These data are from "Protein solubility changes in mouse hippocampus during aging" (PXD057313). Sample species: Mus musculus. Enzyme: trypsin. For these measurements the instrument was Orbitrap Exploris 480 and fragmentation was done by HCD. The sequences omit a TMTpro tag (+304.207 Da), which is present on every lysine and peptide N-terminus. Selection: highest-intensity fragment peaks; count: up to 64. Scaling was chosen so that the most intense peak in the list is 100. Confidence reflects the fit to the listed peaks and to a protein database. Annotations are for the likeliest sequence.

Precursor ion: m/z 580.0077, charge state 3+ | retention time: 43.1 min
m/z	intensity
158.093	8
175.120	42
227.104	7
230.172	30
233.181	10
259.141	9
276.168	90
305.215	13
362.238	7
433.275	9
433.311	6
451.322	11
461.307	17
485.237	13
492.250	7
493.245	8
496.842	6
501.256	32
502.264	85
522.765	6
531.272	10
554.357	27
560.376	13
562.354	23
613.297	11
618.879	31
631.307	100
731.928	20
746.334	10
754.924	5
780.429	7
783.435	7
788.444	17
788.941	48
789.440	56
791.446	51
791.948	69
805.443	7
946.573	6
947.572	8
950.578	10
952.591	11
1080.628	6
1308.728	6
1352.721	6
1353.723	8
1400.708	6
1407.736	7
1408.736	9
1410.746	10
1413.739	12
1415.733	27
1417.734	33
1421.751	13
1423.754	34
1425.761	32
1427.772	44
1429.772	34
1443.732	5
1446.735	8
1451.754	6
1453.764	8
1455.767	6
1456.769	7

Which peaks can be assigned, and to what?
* 175.120 = y1+
* 276.168 = y2+
* 502.264 = y4+
* 631.307 = y5+
* 746.334 = y6+
* 362.238 = b1+
* 461.307 = b2+
* 560.376 = b3+
* 496.842 = b4++
* 554.357 = b5++
* 618.879 = b6++
* 731.928 = b8++
* 158.093 = y1-NH3+
* 259.141 = y2-NH3+
* 485.237 = y4-NH3+
* 613.297 = y5-H2O+
* 433.311 = a2+
* 305.215 = cleaved tag

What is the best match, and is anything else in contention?
GVVKDEPETR (high, 99%)